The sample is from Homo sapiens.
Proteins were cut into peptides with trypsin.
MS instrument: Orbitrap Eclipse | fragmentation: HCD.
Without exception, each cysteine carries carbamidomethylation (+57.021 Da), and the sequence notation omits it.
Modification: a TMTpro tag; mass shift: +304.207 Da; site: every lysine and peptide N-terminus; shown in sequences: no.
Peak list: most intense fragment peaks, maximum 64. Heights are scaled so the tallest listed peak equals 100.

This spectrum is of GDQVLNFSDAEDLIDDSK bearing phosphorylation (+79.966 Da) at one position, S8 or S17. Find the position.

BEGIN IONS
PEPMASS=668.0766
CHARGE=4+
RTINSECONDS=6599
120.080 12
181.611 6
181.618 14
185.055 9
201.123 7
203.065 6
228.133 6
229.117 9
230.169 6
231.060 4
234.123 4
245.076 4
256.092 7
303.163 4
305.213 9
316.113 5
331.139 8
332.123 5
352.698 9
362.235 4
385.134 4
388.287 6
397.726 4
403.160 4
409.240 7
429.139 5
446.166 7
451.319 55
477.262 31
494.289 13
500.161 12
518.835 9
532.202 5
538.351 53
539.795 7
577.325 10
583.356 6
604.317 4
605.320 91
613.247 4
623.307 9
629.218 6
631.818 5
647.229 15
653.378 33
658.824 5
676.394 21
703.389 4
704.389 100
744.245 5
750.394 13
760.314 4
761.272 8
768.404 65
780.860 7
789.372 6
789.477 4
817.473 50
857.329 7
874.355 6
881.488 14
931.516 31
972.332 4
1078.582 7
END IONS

Take y2 at 538.351, y3 at 653.378 and y4 at 768.404: this evidence fits S8 and not S17. So it is S8: GDQVLNFS[Phospho]DAEDLIDDSK.

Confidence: very high
Peak assignments: 120.08 = imm(F) | 185.06 = internal-DS-H2O | 201.12 = internal-DL-CO | 203.07 = internal-DS | 228.13 = internal-QV | 229.12 = internal-DL | 231.06 = internal-DD | 245.08 = internal-ED | 305.21 = cleaved tag | 316.11 = internal-DAE | 362.24 = b1 | 451.32 = y1 | 477.26 = b2 | 538.35 = y2 | 577.33 = a3 | 605.32 = b3 | 653.38 = y3 | 676.39 = a4 | 704.39 = b4 | 750.39 = y4-H2O | 768.40 = y4 | 789.48 = a5 | 817.47 = b5 | 881.49 = y5 | 931.52 = b6 | 1078.58 = b7